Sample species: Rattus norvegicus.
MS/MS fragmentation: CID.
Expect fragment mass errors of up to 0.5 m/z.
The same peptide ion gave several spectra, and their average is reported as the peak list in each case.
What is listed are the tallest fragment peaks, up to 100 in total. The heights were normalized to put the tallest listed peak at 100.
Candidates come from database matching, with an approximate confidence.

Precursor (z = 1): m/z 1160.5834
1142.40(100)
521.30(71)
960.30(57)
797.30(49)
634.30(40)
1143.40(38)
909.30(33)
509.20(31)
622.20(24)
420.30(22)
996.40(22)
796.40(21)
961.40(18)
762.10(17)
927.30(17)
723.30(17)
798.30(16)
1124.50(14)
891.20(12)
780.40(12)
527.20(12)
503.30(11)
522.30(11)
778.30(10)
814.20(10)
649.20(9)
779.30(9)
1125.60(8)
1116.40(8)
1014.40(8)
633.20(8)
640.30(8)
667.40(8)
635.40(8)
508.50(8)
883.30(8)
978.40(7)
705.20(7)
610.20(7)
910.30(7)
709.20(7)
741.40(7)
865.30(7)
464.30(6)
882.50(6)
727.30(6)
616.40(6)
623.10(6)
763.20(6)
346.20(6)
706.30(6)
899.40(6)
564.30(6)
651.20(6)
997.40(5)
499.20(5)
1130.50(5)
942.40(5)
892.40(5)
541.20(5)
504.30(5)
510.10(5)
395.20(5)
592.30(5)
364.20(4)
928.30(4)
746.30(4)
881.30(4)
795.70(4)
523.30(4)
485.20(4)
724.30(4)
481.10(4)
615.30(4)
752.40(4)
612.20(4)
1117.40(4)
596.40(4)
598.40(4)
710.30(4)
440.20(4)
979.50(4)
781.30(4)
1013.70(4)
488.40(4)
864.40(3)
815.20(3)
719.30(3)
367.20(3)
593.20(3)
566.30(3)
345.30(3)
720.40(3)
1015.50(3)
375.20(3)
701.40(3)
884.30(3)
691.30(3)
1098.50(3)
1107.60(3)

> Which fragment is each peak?
420.30: y4
503.30: y5-H2O
504.30: y5-H2O isotope
509.20: b4-H2O
510.10: b4-H2O isotope
521.30: y5
522.30: y5 isotope
527.20: b4
622.20: b5-H2O
623.10: b5-H2O isotope
634.30: y6
635.40: y6 isotope
723.30: b6-H2O
724.30: b6-H2O isotope
780.40: b7-H2O
781.30: b7-H2O isotope
797.30: y7
909.30: b8-H2O
910.30: b8-H2O isotope
927.30: b8
928.30: b8 isotope
960.30: y8
961.40: y8 isotope
996.40: b9-H2O
997.40: b9-H2O isotope
1014.40: b9
1015.50: b9 isotope
1142.40: precursor-H2O

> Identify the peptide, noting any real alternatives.
- SIYYITGESK (99%)

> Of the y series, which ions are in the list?
y4, y5, y6, y7 and y8.

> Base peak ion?
m/z 1142.40 is assigned as precursor-H2O, that is, the whole peptide after loss of water.

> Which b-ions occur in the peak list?
b4, b8 and b9.

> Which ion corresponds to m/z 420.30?
m/z 420.30 is labelled y4, which refers to the last 4 residues (GESK), charge 1+.